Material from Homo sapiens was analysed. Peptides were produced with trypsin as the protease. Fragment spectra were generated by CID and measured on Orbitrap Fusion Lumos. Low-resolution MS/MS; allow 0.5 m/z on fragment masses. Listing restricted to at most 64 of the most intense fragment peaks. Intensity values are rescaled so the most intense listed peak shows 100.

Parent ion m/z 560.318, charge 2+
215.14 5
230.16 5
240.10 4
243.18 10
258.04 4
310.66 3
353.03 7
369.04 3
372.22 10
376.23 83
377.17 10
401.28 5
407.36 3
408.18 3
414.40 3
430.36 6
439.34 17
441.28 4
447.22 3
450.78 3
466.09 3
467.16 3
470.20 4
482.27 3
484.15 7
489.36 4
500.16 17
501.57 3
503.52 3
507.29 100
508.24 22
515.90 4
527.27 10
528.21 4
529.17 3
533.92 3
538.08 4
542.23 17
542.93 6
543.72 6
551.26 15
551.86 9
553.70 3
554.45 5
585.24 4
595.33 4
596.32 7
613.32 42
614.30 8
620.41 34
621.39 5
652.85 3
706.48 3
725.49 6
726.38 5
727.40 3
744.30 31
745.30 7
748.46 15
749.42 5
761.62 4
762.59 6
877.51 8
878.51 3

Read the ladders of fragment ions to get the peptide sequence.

A precursor at m/z 560.318 with charge 2+ means a neutral mass of 1118.621 Da.

The y ions, taken from the C-terminus, build up from water plus a proton (19.018):
y1 376.23: +357.21 = K(+229.16)
y2 507.29: +131.06 = M
y3 620.41: +113.12 = L/I
y4 748.46: +128.05 = Q
y5 877.51: +129.05 = E
From the final y ion to the full peptide (MH+): 242.12 = tentatively E + L/I, or N + Q, order unknown

Beginning at a proton (1.007), read the b ions from the N-terminus:
b2 243.18: +242.17 = tentatively E + L/I, or N + Q, order unknown
b3 372.22: +129.04 = E
b4 500.16: +127.94 = Q
b5 613.32: +113.16 = L/I
b6 744.30: +130.98 = M
Remainder from the last b ion to MH+ minus water: 357.32 = K(+229.16)

Putting the steps together: [242.17 Da]EQLMK(+229.16). This is not a full sequence. Leu and Ile weigh the same, so both are written L.

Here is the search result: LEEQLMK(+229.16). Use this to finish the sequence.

LE weighs 242.127, for the gap of 242.17.
The peptide's calculated mass is 1118.621 Da.

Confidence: 0.99
Fragment matches: y1+ +K(+229.16) = 376.23 | y2+ +M = 507.29 | y3+ +L = 620.41 | y4+ +Q = 748.46 | y5+ +E = 877.51 | y5++ = 439.34 | b2+ +LE = 243.18 | b3+ +E = 372.22 | b4+ +Q = 500.16 | b5+ +L = 613.32 | b6+ +M = 744.30 | b4-H2O+ = 482.27 | b5-H2O+ = 595.33 | b5-NH3+ = 596.32 | a2+ = 215.14 | precursor-H2O++ = 551.26 | y1+ isotope = 377.17 | y2+ isotope = 508.24 | b5+ isotope = 614.30 | y3+ isotope = 621.39 | b6+ isotope = 745.30 | y4+ isotope = 749.42 | y5+ isotope = 878.51